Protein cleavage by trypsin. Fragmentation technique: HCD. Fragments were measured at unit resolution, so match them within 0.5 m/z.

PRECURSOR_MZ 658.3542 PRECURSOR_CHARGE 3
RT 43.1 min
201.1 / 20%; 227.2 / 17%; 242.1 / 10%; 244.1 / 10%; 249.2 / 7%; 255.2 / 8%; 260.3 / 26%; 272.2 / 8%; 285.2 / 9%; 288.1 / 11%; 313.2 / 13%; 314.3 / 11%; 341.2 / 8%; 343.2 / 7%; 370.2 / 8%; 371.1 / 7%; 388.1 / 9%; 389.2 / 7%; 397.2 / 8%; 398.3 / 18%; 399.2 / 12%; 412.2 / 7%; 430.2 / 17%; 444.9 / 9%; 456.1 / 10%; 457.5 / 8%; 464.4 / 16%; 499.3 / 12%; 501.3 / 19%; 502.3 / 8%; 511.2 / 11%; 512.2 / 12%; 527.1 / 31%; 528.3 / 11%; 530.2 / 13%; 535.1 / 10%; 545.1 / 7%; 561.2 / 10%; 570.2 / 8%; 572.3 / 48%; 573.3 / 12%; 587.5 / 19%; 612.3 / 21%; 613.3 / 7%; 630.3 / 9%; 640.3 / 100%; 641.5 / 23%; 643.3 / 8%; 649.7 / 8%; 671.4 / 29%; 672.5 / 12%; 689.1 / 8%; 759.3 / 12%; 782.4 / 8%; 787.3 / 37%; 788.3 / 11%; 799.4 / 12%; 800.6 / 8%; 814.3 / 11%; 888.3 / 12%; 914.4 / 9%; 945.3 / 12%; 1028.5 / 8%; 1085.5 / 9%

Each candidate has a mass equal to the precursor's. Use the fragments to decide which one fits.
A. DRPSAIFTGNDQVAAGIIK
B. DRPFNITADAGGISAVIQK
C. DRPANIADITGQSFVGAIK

Option A. Per candidate, the matched b and y ions number 22 for A, 7 for B and 7 for C.

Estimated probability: 99%
Annotated peaks: [(244.1, "a2"), (341.2, "a3"), (412.2, "y4-H2O"), (430.2, "y4"), (444.9, "b8 2+"), (456.1, "b4"), (457.5, "y9 2+"), (501.3, "y5"), (502.3, "y5 isotope"), (527.1, "b5"), (528.3, "b5 isotope"), (530.2, "b10 2+"), (572.3, "y6"), (573.3, "y6 isotope"), (640.3, "b6"), (641.5, "b6 isotope"), (671.4, "y7"), (672.5, "y7 isotope"), (759.3, "y15 2+ or a7"), (782.4, "y8-NH3"), (787.3, "b7"), (788.3, "b7 isotope"), (799.4, "y8"), (888.3, "b8"), (914.4, "y9"), (945.3, "b9"), (1028.5, "y10"), (1085.5, "y11")]